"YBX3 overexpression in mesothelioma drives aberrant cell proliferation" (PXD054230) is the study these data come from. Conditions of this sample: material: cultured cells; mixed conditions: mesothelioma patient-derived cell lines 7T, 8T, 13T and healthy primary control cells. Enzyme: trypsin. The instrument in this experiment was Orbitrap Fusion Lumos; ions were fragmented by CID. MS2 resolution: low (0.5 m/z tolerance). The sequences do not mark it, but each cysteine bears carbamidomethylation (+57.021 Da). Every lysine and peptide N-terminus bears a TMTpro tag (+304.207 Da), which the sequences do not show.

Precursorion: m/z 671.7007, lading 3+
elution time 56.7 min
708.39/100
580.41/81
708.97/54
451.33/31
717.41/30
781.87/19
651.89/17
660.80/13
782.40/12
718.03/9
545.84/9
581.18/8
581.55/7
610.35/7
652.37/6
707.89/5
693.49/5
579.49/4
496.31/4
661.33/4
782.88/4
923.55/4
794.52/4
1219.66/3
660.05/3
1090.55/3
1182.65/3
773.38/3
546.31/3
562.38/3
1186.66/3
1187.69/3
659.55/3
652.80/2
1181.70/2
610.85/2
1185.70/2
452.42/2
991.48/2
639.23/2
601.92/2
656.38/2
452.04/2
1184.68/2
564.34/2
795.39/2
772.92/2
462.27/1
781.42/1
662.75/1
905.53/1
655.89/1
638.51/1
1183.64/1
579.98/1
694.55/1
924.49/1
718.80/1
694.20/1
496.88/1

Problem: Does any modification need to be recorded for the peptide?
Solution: No, none to report.

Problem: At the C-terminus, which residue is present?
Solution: K, lysine.

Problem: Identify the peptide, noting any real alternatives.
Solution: CVANNQVETLEK (firm, 99%)

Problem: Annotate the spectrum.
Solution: 451.33 = y1 +K, 580.41 = y2 +E, 693.49 = y3 +L, 794.52 = y4 +T, 923.55 = y5 +E, 991.48 = b6, 496.31 = b6++, 1090.55 = b7 +V, 545.84 = b7++, 1219.66 = b8 +E, 610.35 = b8++, 660.80 = b9++ +T, 717.41 = b10++ +L, 781.87 = b11++ +E, 562.38 = y2-H2O, 651.89 = b9-H2O++, 708.39 = b10-H2O++, 795.39 = y4 isotope, 924.49 = y5 isotope

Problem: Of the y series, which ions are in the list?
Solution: y1, y2, y3, y4 and y5.

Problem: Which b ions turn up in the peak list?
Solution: b6, b7, b8, b9, b10 and b11.

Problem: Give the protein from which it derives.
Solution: Leucine-rich PPR motif-containing protein, mitochondrial (LRPPRC, P42704), residues 930 to 941.